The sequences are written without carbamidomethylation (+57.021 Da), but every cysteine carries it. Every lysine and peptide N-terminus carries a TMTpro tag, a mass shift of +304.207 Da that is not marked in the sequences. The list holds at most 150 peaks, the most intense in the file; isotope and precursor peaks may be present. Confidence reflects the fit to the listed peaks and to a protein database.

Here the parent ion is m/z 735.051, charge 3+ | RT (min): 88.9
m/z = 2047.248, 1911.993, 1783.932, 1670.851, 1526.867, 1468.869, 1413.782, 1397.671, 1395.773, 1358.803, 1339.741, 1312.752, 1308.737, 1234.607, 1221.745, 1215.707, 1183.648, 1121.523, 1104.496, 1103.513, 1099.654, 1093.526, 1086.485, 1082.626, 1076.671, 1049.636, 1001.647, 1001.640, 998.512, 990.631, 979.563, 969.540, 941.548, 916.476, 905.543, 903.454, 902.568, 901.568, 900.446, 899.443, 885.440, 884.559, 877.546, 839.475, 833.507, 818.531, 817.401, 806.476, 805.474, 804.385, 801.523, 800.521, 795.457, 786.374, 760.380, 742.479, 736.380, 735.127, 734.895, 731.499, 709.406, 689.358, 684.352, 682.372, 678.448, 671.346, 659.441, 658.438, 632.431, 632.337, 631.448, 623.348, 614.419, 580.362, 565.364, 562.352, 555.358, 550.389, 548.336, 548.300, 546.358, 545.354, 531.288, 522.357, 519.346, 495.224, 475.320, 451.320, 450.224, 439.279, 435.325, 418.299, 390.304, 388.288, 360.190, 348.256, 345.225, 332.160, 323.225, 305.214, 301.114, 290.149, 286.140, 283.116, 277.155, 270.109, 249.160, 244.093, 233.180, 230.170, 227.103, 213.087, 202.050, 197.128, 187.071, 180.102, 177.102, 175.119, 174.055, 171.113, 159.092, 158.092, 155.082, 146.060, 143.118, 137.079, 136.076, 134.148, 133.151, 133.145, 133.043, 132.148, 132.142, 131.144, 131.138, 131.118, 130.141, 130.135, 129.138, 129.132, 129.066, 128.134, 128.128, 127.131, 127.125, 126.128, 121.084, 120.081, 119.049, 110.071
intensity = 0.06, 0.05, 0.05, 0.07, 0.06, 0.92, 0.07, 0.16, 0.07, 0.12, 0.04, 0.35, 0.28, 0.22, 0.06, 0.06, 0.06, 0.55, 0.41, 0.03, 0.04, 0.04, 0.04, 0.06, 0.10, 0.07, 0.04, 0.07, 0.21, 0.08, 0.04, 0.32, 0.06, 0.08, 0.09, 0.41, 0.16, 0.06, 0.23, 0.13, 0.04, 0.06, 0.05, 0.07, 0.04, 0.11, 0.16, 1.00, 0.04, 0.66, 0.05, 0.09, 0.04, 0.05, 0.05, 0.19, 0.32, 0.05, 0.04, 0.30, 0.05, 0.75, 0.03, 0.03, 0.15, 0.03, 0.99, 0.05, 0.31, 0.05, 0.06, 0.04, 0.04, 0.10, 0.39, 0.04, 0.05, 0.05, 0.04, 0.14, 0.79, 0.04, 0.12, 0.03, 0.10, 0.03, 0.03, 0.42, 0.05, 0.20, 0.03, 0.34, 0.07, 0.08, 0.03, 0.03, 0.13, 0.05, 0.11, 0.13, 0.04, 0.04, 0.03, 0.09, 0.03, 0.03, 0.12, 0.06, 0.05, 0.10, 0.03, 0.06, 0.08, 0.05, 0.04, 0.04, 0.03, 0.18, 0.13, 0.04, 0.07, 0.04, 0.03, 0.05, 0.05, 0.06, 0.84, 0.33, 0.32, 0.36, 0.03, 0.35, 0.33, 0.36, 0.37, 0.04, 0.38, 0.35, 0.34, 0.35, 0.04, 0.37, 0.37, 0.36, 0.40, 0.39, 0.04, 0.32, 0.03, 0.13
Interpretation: IQLM[Oxidation]YIW[Dioxidation]VDGTGEGLR, good, 90%
Chemical formula: C92[13C]7H156N22[15N]2O30S; Monoisotopic mass: 2202.1315 Da; Intensity explained: 62%; Bond coverage: 13 of 15
Identified fragments:
m/z 806.476: b4+
m/z 659.441: b3+
m/z 136.076: Imm-Y
m/z 546.358: b2+
m/z 689.358: y7+
m/z 804.385: y8+
m/z 1121.523: y10+
m/z 1104.496: y10-NH3+
m/z 903.454: y9+
m/z 127.125: tag reporter
m/z 126.128: tag reporter
m/z 130.141: tag reporter
m/z 128.134: tag reporter
m/z 128.128: tag reporter
m/z 131.138: tag reporter
m/z 131.144: tag reporter
m/z 127.131: tag reporter
m/z 133.145: tag reporter
m/z 130.135: tag reporter
m/z 132.148: tag reporter
m/z 129.132: tag reporter
m/z 418.299: b1+
m/z 129.138: tag reporter
m/z 132.142: tag reporter
m/z 134.148: tag reporter
m/z 969.540: b5+
m/z 133.151: tag reporter
m/z 1234.607: y11+
m/z 742.479: b4-CH4SO+
m/z 175.119: y1+
m/z 1397.671: y12+
m/z 305.214: cleaved tag
m/z 345.225: y3+
m/z 249.160: internal YI-CO
m/z 531.288: y5+
m/z 905.543: b5-CH4SO+
m/z 390.304: a1+
m/z 159.092: Imm-W
m/z 137.079: Imm-Y 13C
m/z 941.548: a5+
m/z 1082.626: b6+
m/z 631.448: a3+
m/z 244.093: internal GEG
m/z 632.337: y6+
m/z 332.160: internal IW[Dioxidation]
m/z 786.374: y8-H2O+
m/z 143.118: internal GL-CO
m/z 158.092: y1-NH3+
m/z 187.071: internal GE
m/z 171.113: internal GL
m/z 885.440: y9-H2O+
m/z 671.346: y7-H2O+
m/z 277.155: internal YI
m/z 495.224: internal YIW[Dioxidation]
m/z 1103.513: y10-H2O+

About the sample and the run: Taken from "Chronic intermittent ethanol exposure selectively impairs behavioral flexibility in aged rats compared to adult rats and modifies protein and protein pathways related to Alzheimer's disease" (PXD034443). The sample material stems from Rattus norvegicus. Experimental condition: material: hippocampus; time: young adult (8 weeks old at start); tmt mix: ethanol gavage and water gavage rats; fraction: 17. Enzymatic digestion was performed using trypsin. What were the spectra measured on? Q Exactive HF.